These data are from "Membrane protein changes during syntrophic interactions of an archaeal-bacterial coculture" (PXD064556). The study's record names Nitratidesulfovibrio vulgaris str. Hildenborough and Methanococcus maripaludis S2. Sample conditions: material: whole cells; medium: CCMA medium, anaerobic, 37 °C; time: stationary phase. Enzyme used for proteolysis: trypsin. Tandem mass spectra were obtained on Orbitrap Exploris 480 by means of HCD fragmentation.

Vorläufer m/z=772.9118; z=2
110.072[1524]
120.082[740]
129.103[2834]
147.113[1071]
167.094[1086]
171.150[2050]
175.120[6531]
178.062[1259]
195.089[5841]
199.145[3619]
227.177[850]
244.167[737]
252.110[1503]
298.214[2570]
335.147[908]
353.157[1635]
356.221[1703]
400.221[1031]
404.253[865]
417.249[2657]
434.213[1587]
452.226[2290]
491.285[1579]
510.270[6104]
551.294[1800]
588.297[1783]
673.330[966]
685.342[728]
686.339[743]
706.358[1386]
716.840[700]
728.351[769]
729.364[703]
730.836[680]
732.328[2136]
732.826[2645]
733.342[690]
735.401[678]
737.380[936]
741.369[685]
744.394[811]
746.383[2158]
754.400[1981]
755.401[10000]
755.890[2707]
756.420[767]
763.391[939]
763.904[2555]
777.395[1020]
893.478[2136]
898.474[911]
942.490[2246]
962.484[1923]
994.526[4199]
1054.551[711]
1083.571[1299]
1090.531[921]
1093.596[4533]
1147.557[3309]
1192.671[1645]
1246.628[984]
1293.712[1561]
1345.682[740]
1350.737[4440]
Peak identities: 147.113 (y1), 404.253 (y4), 491.285 (y5), 735.401 (y7), 893.478 (y9), 994.526 (y10), 1093.596 (y11), 1192.671 (y12), 1293.712 (y13), 1350.737 (y14), 744.394 (y15²⁺), 195.089 (b2), 252.110 (b3), 353.157 (b4), 452.226 (b5), 551.294 (b6), 1054.551 (b11), 129.103 (y1-H2O), 335.147 (b4-H2O), 434.213 (b5-H2O), 167.094 (a2), 763.904 (precursor-H2O²⁺), 110.072 (H immonium)
Potential peptides:
* GHGTVVTGTMISGSLK - 99%
Chemical formula: C65H113N19O22S; Calculated monoisotopic mass: 1543.8028 Da; Explained intensity: 38%; Bond coverage: 11 of 15; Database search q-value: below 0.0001; From protein: Selenocysteine-specific elongation factor (selB, Q72ER9); Protein's organism: Nitratidesulfovibrio vulgaris; Measured neutral mass: 1543.809 Da